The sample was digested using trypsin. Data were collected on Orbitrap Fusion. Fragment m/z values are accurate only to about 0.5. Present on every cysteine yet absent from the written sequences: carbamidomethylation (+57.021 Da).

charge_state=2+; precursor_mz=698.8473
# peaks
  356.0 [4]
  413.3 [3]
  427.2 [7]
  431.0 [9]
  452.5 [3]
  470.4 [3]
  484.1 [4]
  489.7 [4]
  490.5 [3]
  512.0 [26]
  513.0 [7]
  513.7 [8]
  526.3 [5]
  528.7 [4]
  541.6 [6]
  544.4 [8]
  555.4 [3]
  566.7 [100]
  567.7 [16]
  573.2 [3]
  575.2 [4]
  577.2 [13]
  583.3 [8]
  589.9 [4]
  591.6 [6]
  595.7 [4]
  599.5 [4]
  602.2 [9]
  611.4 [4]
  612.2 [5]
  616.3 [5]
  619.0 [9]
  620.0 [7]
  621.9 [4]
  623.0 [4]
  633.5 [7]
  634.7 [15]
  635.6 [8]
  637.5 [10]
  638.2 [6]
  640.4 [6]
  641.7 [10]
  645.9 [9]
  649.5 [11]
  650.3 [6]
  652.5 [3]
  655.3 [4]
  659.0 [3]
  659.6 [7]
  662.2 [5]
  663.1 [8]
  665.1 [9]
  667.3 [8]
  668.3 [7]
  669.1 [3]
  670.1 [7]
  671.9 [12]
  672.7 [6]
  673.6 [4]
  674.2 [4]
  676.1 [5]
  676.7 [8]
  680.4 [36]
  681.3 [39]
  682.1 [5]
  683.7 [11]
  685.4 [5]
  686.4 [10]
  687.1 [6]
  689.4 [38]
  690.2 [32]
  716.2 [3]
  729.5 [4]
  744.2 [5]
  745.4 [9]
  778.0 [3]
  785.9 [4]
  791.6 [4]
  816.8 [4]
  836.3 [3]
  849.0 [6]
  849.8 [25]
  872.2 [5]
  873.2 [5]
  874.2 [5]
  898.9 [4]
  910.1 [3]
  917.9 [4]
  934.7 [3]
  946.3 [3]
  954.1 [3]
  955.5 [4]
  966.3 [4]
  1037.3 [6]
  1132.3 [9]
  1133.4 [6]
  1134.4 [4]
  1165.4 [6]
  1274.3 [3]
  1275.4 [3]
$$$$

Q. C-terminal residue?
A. R (arginine).

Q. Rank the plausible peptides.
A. YTPYQAEIAQGR
Estimated probability: 0.99

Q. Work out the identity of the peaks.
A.
431.0 → y(4)
544.4 → y(5)
1132.3 → y(10)
566.7 → y(10)++
526.3 → y(5)-H2O
655.3 → y(6)-H2O
836.3 → b(7)-NH3
689.4 → p-H2O++
1133.4 → y(10) isotope

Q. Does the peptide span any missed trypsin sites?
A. Missed sites: 0.

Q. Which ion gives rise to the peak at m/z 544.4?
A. m/z 544.4 is y(5): the last 5 residues (IAQGR), charge 1+.